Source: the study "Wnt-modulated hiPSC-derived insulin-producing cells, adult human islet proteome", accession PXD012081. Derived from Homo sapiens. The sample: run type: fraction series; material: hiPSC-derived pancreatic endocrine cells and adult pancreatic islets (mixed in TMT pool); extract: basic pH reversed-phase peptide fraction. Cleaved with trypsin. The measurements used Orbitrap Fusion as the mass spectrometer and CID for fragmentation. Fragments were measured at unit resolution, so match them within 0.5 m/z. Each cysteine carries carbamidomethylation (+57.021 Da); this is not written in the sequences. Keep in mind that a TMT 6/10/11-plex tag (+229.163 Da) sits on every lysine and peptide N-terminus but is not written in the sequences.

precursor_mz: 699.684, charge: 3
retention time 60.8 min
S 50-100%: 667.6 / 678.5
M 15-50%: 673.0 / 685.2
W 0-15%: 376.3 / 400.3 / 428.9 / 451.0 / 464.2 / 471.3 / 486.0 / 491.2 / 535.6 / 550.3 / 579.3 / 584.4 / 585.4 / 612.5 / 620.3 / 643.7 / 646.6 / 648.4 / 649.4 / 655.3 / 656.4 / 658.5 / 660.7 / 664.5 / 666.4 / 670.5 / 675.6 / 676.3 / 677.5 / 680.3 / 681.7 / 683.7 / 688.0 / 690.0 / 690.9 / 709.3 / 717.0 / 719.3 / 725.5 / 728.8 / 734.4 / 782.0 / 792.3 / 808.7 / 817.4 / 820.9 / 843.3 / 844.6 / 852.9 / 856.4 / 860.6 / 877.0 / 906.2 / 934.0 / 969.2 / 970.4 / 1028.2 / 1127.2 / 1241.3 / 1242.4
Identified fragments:
648.4 → y6
719.3 → y7 +A
856.4 → y8 +H
428.9 → y8^2+
970.4 → y9 +N
680.3 → b4
843.3 → b5 +Y
690.0 → b10^2+
725.5 → b11^2+ +A
782.0 → b12^2+ +L
817.4 → b13^2+ +A
852.9 → b14^2+ +A
649.4 → y6 M+1
Hits:
1) SSFEYGQVNHALAAAM(ox)R (prob. 99%)
PTMs: oxidation on M16
Calculated mass: 2096.0312 Da
Explained intensity: 17%
Cleavages seen: 9 of 16
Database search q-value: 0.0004
Protein's organism: Homo sapiens
Measured neutral mass: 2096.030 Da
Order not fixed by the main ion series: S1-E4, G6-V8, A15-R17